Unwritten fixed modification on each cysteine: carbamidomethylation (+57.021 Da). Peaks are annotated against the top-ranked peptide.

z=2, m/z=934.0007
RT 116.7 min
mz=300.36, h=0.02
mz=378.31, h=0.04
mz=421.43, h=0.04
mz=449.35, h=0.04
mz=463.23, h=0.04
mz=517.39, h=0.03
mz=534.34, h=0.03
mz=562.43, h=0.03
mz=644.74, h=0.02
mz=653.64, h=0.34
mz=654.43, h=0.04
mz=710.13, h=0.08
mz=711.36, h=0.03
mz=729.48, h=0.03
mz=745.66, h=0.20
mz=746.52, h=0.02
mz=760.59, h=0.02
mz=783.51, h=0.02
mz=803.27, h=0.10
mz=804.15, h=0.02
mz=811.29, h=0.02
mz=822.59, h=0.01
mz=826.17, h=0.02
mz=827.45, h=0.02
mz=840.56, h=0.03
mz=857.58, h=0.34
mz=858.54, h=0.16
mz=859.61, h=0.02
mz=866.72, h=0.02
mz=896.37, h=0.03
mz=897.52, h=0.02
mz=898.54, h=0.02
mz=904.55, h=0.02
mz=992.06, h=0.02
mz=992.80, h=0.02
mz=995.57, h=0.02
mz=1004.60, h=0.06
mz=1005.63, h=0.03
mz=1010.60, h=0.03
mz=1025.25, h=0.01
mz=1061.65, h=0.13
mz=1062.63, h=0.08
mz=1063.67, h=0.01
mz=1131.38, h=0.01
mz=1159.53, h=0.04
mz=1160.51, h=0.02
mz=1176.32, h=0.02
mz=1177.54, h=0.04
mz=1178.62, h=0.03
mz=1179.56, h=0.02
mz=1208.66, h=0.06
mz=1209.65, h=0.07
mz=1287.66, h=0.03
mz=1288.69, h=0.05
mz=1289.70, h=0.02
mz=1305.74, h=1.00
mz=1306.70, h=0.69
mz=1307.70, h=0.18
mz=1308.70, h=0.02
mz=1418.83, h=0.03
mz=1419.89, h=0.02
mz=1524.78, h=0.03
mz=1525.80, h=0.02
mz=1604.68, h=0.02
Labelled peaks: b3 at 378.31, b4 at 449.35, a5 at 534.34, b5 at 562.43, y11++ at 653.64, y12++ at 710.13, y13++ at 745.66, y6 at 760.59, y14++ at 803.27, y7-NH3 at 840.56, y7 at 857.58, y7 isotope at 858.54, y8 at 1004.60, y8 isotope at 1005.63, b9 at 1010.60, y9 at 1061.65, y9 isotope at 1062.63, y10 at 1208.66, y11-H2O at 1287.66, y11-NH3 at 1288.69, y11-NH3 isotope at 1289.70, y11 at 1305.74, y11 isotope at 1306.70, y12 at 1418.83, y12 isotope at 1419.89, b13 at 1524.78, b13 isotope at 1525.80
First choice: YVDALPFGFPFNRPVK - firm, 99%
Modifications: none
Calculated mass: 1865.9828 Da
Error: +2.1 ppm
Intensity explained: 78%
Protein match: Larval serum protein 2 (Lsp2, Q24388)
Taxon: Drosophila melanogaster
Observed mass: 1865.987 Da

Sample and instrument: The sample was sourced from Drosophila melanogaster. The sample: material: whole larvae; genotype: act-Gal4, Gal80ts > UAS-Ihog-RFP; treatment: RFP-Trap pull-down of Ihog-RFP; time: 18 h transgene expression; extract: RFP-Trap immunoprecipitate. The proteins underwent trypsin digestion. Precursors were fragmented using CID; instrument: LTQ Orbitrap Velos. Fragment tolerance: 0.5 m/z.